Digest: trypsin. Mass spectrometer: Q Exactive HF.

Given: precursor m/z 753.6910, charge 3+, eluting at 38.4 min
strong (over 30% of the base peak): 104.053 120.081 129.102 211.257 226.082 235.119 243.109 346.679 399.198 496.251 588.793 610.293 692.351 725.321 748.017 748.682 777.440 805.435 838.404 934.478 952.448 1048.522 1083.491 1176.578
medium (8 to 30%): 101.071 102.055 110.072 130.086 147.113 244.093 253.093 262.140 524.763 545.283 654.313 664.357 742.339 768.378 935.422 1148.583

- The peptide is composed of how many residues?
  It has 18 residues.

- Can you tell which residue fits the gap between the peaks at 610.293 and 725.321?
  The gap equals 115.028 and corresponds to aspartate (D), which has a residue mass of 115.027.

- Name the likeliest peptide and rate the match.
  RPQYFIENQMNIDNPHDK
Reliability: confident

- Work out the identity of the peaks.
  immonium Q at 101.071, immonium E at 102.055, immonium M at 104.053, immonium H at 110.072, immonium F at 120.081, y1-H2O at 129.102, y1-NH3 at 130.086, y1 at 147.113, EN-H2O internal at 226.082, PH internal at 235.119, NQ internal at 243.109, EN internal at 244.093, HD internal at 253.093, y2 at 262.140, b5(2+) at 346.679, y3 at 399.198, y4 at 496.251, b8(2+) at 524.763, b4 at 545.283, b9(2+) at 588.793, y5 at 610.293, b10(2+) at 654.313, a5 at 664.357, b5 at 692.351, y6 at 725.321, precursor-NH3(3+) at 748.017, a6 at 777.440, b6 at 805.435, y7 at 838.404, b7 at 934.478, y8-NH3 at 935.422, y8 at 952.448, b8 at 1048.522, y9 at 1083.491, a9 at 1148.583, b9 at 1176.578

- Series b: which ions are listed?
  b4, b5, b6, b7, b8, b9 and b10.

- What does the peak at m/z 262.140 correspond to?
  That's y2 at m/z 262.140, in other words the last 2 residues (DK), charge 1+.